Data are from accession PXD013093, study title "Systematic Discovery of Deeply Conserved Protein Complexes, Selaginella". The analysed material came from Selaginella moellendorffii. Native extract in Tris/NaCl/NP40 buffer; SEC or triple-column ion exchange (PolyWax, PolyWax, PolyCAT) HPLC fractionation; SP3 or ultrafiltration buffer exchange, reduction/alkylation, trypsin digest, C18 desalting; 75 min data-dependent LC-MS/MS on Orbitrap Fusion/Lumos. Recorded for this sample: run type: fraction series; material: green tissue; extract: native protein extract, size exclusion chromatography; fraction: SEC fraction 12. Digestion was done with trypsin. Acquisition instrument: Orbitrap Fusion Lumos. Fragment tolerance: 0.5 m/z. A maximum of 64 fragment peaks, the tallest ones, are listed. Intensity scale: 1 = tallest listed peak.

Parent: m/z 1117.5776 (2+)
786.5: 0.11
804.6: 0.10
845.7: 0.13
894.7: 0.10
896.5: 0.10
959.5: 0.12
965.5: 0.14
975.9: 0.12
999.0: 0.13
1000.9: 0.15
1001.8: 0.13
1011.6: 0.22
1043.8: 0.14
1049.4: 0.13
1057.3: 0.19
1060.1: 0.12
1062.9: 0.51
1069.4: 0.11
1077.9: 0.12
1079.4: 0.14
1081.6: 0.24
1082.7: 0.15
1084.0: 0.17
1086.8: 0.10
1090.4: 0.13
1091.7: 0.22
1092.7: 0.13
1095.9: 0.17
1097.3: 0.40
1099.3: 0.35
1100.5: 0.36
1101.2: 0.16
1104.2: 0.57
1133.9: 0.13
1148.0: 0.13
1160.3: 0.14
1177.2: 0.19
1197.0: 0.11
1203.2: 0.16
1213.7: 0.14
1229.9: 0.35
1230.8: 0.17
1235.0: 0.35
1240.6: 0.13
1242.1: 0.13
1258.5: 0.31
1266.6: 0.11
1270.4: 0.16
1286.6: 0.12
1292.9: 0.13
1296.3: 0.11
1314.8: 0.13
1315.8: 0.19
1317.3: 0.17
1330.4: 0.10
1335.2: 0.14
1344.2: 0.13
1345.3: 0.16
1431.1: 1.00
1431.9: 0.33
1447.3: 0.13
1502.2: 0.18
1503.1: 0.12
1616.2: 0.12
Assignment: IVADGYNAPVTAGNFLDLVER, probability 0.90
Molecular formula: C100H156N26O32
Monoisotopic mass: 2233.1379 Da
Error: +1.2 ppm
Cleavages seen: 7 of 20
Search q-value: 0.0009
Protein match: peptidylprolyl isomerase (SELMODRAFT_413851, D8RQF0)
Taxon: Selaginella moellendorffii
Measured neutral mass: 2233.141 Da
Order not fixed by the main ion series: I1-Y6, P9-V10, N14-R21
Annotated peaks: 804.6: b8 | 1000.9: b10 | 1062.9: y9 | 1133.9: y10 | 1229.9: b13 | 1230.8: b13 iso1 | 1235.0: y11 | 1431.1: y13 | 1431.9: y13 iso1 | 1502.2: y14 | 1503.1: y14 iso1 | 1616.2: y15